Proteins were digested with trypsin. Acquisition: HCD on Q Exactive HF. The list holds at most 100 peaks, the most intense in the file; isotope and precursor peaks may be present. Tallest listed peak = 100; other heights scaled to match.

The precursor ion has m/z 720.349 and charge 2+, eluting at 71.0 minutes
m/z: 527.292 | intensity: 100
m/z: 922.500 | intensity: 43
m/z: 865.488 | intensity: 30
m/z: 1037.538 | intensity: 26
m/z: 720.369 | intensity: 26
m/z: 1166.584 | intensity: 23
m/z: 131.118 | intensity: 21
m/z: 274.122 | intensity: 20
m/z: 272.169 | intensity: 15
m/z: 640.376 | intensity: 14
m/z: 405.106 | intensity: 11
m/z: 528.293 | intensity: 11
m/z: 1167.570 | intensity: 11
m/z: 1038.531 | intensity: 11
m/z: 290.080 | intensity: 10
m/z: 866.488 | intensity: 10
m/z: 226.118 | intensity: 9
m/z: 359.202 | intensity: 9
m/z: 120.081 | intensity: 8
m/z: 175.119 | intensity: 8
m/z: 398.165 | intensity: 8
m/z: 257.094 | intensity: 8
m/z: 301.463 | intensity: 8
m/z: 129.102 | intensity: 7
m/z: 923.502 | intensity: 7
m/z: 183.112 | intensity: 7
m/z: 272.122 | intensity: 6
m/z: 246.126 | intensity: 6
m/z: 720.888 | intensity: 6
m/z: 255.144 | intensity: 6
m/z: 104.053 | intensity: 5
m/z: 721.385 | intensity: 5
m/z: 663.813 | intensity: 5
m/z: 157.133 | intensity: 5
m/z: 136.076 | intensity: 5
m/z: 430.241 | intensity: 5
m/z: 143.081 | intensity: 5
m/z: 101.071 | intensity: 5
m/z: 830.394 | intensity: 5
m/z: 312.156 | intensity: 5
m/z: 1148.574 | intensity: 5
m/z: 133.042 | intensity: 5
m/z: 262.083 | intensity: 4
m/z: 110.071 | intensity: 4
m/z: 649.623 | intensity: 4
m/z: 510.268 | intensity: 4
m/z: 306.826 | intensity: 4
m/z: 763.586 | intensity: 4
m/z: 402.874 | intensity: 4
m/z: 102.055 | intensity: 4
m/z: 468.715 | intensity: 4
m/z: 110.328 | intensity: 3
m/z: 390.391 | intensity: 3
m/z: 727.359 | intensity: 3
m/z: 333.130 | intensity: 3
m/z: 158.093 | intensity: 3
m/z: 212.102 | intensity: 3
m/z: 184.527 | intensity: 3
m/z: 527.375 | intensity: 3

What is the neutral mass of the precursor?
Using (m/z − 1.00728) × 2, the mass is 1438.683 Da.

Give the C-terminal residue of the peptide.
Arginine, R.

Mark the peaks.
527.292 = y5, 922.500 = y9, 865.488 = y8, 1037.538 = y10, 1166.584 = y11, 274.122 = b2, 272.169 = y2, 640.376 = y6, 405.106 = C(cam)ED internal, 528.293 = y5 iso1, 290.080 = C(cam)E internal, 866.488 = y8 iso1, 226.118 = PQ internal, 359.202 = y3, 175.119 = y1, 398.165 = DGPQ internal, 923.502 = y9 iso1, 246.126 = a2, 255.144 = y2-NH3, 663.813 = y12++, 430.241 = y4, 101.071 = Q immonium, 1148.574 = y11-H2O, 133.042 = C(cam) immonium, 262.083 = C(cam)E-CO internal, 510.268 = y5-NH3, 102.055 = E immonium, 158.093 = y1-NH3

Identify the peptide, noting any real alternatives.
#1 LC(cam)EDGPQLPASPR, probability 99%

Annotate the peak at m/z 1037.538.
The peak at m/z 1037.538 comes from y10, that is, the last 10 residues (DGPQLPASPR), charge 1+.

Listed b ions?
b2.